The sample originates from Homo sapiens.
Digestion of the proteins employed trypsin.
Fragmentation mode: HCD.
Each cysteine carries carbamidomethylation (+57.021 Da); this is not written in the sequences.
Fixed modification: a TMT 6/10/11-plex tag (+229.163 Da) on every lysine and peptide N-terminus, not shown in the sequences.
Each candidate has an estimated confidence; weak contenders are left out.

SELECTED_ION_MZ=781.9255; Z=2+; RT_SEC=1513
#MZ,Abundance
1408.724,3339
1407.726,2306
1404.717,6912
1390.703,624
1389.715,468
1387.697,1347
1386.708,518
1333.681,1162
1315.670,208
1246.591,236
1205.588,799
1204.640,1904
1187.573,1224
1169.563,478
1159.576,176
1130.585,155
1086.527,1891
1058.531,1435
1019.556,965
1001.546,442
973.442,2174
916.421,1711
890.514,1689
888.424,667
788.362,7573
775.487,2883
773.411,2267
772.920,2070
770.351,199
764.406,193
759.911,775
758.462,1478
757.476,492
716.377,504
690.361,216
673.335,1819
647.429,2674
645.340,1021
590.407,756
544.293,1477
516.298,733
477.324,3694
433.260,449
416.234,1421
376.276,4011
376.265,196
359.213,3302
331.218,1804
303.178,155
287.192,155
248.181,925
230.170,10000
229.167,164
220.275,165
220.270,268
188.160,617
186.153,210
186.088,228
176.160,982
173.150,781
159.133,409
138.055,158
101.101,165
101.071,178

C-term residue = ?
K = lysine.

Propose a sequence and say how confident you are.
EGQEDQGLTK (confident)

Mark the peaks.
y1 +K: 376.28
y2 +T: 477.32
y3 +L: 590.41
y4 +G: 647.43
y5 +Q: 775.49
y6 +D: 890.51
y7 +E: 1019.56
y9 +GQ: 1204.64
b1 +E: 359.21
b2 +G: 416.23
b3 +Q: 544.29
b4 +E: 673.34
b5 +D: 788.36
b6 +Q: 916.42
b7 +G: 973.44
b8 +L: 1086.53
b9 +T: 1187.57
y5-H2O: 757.48
y5-NH3: 758.46
y7-H2O: 1001.55
y8-NH3: 1130.59
b5-H2O: 770.35
b9-H2O: 1169.56
a1: 331.22
a3: 516.30
a4: 645.34
a6: 888.42
a8: 1058.53
a9: 1159.58
precursor-H2O^2: 772.92
precursor-NH3^2: 773.41
int. GQ: 186.09
Q immonium: 101.07
cleaved tag: 230.17

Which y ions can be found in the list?
y1, y2, y3, y4, y5, y6, y7 and y9.

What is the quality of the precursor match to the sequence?
That is an error of +0.7 ppm, since the calculated m/z is 781.9249.